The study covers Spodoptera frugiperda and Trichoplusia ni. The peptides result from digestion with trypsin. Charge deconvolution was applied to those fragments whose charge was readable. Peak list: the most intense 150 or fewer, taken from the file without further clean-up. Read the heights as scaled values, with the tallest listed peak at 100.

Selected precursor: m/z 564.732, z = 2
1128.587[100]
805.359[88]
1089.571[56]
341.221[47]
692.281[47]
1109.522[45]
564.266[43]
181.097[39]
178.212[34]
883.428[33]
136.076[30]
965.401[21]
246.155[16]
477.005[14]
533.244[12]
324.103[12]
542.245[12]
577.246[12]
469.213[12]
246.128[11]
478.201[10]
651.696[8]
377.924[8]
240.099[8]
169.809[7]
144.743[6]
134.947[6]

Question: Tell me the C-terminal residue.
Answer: Arginine, written R.

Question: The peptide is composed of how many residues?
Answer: 8 amino acid residues.

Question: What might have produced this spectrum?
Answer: YC[Carbamidomethyl]LDC[Carbamidomethyl]NQR - near certain, 99%

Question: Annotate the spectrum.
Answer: immonium Y (136.076) | b2 (324.103) | y4 (577.246) | y5 (692.281) | y6 (805.359) | y7 (965.401)

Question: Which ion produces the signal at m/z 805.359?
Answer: The peak at m/z 805.359 is the ion y6, which here means the last 6 residues (LDCNQR), charge 1+.

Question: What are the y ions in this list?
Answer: y4, y5, y6 and y7.

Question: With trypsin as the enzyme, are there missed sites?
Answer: It has none.

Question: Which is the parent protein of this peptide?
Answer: SFRICE_000320 (SFRICE_000320, A0A2H1VJF1, Spodoptera frugiperda), residues 643 to 650 (not unique: other genes encoding it, 2).